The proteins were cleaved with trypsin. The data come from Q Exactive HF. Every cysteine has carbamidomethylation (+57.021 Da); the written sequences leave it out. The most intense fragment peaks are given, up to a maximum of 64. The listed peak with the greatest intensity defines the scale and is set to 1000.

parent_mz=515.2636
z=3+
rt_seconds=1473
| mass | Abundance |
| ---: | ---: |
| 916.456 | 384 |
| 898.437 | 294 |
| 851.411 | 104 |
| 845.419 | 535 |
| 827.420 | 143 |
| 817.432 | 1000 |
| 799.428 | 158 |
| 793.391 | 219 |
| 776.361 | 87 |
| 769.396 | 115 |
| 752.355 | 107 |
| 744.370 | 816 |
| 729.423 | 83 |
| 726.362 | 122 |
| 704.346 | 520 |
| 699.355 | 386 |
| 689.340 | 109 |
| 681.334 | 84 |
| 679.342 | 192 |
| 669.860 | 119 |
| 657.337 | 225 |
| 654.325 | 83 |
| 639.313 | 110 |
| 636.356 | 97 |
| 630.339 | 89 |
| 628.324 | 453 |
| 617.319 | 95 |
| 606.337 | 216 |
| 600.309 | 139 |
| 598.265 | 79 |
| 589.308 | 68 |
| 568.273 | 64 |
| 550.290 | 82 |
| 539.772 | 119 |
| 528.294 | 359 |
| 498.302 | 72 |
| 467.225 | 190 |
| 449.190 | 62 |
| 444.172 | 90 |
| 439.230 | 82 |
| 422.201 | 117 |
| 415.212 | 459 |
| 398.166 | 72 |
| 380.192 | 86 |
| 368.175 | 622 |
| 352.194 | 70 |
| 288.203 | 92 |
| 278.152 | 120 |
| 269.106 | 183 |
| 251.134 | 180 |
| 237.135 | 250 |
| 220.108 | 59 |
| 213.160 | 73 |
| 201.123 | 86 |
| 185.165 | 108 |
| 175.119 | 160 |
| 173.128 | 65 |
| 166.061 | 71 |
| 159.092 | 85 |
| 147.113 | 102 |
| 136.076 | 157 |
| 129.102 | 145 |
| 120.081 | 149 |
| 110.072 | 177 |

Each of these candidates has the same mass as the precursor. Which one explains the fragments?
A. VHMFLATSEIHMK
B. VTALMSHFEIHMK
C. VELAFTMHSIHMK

A: VHMFLATSEIHMK.

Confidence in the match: firm
Explained peaks: 110.072 -> imm H, 120.081 -> imm F, 129.102 -> y1-18, 147.113 -> y1, 237.135 -> b2, 269.106 -> internal HM, 278.152 -> y2, 368.175 -> b3, 380.192 -> internal EIH, 415.212 -> y3, 467.225 -> internal SEIH, 528.294 -> y4, 628.324 -> b5, 654.325 -> y11^2+, 657.337 -> y5, 699.355 -> b6, 726.362 -> y6-18, 744.370 -> y6, 845.419 -> y7, 898.437 -> y8-18, 916.456 -> y8